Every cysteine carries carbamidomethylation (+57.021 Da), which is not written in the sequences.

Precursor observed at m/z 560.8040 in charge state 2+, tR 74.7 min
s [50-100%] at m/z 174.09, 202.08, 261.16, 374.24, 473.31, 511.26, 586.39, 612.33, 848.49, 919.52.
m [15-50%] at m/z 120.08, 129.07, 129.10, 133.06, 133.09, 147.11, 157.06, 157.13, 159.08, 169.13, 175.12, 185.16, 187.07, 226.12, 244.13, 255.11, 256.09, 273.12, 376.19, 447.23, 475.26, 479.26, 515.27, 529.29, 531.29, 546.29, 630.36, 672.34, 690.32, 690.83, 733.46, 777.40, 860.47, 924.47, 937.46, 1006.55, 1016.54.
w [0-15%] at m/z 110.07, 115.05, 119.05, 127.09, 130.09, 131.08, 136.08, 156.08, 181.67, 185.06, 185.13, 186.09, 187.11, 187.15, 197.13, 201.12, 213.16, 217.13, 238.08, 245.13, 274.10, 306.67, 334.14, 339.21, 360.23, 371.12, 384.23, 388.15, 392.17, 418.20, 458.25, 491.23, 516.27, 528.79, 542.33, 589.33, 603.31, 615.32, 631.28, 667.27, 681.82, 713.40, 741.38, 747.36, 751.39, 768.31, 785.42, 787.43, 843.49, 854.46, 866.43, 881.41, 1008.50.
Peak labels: 147.11 y1, 261.16 y2, 374.24 y3, 473.31 y4, 586.39 y5, 733.46 y6, 848.49 y7, 919.52 y8, 1006.55 y9, 202.08 b2, 273.12 b3, 388.15 b4, 129.10 y1-H2O, 130.09 y1-NH3, 244.13 y2-NH3, 185.06 b2-NH3, 255.11 b3-H2O, 256.09 b3-NH3, 371.12 b4-NH3, 631.28 b6-NH3, 174.09 a2, 274.10 int(SAD), 334.14 int(ADF), 360.23 int(FLV), 376.19 int(DFL), 447.23 int(ADFL), 475.26 int(DFLV), 120.08 Imm-F
What it could be:
1. NSADFLVINK, 99%
Modifications: none
Chemical formula: C50H81N13O16
Calculated monoisotopic mass: 1119.5924 Da
Intensity explained: 46%
Bonds covered: 9 of 9
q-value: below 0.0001
From protein: Siderophore exporter MmpL5 (mmpL5, P9WJV1)
Taxon: Mycobacterium tuberculosis
Precursor neutral mass: 1119.593 Da
Residues whose order the peaks leave open: none
Likely interfering peptide: VPFM(+15.99)VLAGDR (2+, m/z 560.79): 175.12 y1, 197.13 b2, 418.20 y4, 491.23 b4, 531.29 y5, 630.36 y6, 777.40 y7, 924.47 y8

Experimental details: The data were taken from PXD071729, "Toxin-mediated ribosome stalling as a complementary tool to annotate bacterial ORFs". The material is from Mycobacterium tuberculosis H37Rv. The protein sample was treated with trypsin for digestion. The mass spectrometer was Orbitrap Eclipse.